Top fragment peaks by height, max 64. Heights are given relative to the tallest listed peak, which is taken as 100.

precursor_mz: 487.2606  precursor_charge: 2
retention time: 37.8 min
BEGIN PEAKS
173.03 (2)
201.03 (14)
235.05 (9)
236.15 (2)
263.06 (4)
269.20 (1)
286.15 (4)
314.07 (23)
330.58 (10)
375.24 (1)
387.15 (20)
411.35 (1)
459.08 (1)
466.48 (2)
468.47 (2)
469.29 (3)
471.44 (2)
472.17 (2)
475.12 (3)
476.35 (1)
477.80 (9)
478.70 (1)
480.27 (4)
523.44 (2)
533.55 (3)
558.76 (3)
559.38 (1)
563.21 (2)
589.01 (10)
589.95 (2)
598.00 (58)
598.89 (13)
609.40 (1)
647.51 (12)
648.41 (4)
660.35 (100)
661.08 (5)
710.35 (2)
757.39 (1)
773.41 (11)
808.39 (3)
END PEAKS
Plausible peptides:
1) AEIPGMTVR	99%
Chemical formula: C41H72N12O13S; Bonds covered: 3 of 8; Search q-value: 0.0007; Protein match: DNA-directed RNA polymerase subunit beta' (rpoC, A0A1M5ZRN0); Measured neutral mass: 972.507 Da
Interpreted peaks:
660.35	y6
314.07	b3
387.15	y7²⁺
201.03	b2
773.41	y7
330.58	y6²⁺
286.15	a3
173.03	a2
375.24	y3

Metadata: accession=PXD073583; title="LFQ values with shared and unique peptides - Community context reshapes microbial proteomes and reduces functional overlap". Sample details: medium: YCFA medium. The digestion used trypsin. The technique used to fragment the peptides was CID. MS2 resolution: low (0.5 m/z tolerance).